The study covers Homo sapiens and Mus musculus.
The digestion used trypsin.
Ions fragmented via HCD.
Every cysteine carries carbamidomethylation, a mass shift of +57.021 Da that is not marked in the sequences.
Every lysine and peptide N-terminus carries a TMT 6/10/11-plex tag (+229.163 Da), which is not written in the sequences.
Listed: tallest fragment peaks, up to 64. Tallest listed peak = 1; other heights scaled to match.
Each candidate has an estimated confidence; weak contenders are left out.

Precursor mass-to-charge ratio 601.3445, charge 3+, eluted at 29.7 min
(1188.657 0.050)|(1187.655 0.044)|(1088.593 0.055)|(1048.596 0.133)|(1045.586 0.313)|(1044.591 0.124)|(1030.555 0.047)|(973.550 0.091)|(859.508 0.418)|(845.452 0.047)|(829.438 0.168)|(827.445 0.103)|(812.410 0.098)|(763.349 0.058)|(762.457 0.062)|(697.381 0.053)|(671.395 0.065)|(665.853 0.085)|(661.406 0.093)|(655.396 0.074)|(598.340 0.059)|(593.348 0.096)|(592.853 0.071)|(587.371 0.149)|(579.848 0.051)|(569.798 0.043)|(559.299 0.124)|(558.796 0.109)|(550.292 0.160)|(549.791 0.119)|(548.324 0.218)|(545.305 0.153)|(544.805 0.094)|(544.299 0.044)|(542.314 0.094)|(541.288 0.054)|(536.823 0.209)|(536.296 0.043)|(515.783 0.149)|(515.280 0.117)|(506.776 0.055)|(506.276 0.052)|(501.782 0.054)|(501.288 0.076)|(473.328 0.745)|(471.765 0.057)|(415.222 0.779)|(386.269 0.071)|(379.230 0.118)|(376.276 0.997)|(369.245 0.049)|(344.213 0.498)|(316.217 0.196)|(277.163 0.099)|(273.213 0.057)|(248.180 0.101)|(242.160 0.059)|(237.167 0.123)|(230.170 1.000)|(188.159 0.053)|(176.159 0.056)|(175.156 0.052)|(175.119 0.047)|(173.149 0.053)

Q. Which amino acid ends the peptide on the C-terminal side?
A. Lysine [K].

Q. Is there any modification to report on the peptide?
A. None to report.

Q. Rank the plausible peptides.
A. {"RPSGSDISSVNPK": 0.99}

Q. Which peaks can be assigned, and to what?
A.
| m/z | ion |
|---|---|
| 230.170 | whole tag |
| 376.276 | y1 |
| 415.222 | b6²⁺ |
| 473.328 | y2 |
| 829.438 | b6 |
| 550.292 | b9-H2O²⁺ M+1 |
| 587.371 | y3 |
| 515.783 | b8²⁺ M+1 |
| 559.299 | b9²⁺ M+1 |
| 237.167 | y2²⁺ |
| 549.791 | b9-H2O²⁺ |
| 515.280 | b8²⁺ |
| 558.796 | b9²⁺ |
| 812.410 | b6-NH3 |
| 386.269 | b1 |
| 471.765 | b7²⁺ |
| 506.776 | b8-H2O²⁺ M+1 |
| 697.381 | b5-NH3 |
| 506.276 | b8-H2O²⁺ |
| 536.296 | y8-NH3²⁺ |

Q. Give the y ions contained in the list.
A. y1, y2 and y3.

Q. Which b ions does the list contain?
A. b1, b6, b7, b8 and b9.

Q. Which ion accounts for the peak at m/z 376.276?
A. The ion y1 gives the peak at m/z 376.276; it corresponds to the last residue (K), charge 1+.